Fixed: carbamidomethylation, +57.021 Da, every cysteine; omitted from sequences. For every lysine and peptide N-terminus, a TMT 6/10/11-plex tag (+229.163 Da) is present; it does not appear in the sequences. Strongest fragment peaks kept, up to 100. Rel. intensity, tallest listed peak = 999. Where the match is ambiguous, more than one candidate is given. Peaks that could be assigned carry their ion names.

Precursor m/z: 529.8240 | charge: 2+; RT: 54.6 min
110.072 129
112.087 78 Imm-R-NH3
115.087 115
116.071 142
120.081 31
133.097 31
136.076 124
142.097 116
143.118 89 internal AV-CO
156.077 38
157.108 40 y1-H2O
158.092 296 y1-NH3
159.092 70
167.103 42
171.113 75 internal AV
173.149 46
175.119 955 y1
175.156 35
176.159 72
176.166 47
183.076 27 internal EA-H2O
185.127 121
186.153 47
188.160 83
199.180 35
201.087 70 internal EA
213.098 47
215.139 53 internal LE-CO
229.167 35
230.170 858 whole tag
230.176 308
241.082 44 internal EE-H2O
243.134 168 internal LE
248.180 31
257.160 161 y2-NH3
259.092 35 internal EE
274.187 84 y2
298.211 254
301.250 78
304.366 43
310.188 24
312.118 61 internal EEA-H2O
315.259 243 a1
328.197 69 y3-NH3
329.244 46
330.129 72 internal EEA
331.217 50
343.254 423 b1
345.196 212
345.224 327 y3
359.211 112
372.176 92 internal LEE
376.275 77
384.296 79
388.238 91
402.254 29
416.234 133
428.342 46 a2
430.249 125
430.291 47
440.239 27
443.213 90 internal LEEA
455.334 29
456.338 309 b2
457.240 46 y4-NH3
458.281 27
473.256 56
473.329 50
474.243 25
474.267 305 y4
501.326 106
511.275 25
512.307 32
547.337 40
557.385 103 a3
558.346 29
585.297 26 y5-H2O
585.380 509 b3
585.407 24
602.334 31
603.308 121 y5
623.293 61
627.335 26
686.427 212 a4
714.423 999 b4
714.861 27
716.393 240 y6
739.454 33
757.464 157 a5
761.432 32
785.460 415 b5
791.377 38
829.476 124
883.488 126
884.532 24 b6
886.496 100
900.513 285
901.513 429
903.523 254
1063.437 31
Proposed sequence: LLEEAVR
Confidence: firm, 99%
PTMs: only the fixed ones
Theoretical neutral mass: 1057.6334 Da
Intensity explained: 60%
Backbone bonds with an ion: 6 of 6
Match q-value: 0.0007
Neutral mass: 1057.633 Da
Stretches of unproven order: none

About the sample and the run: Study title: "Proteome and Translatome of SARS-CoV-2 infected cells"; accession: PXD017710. The analysed material came from Homo sapiens. Peptides were produced with trypsin as the protease. Setup: Q Exactive HF, HCD.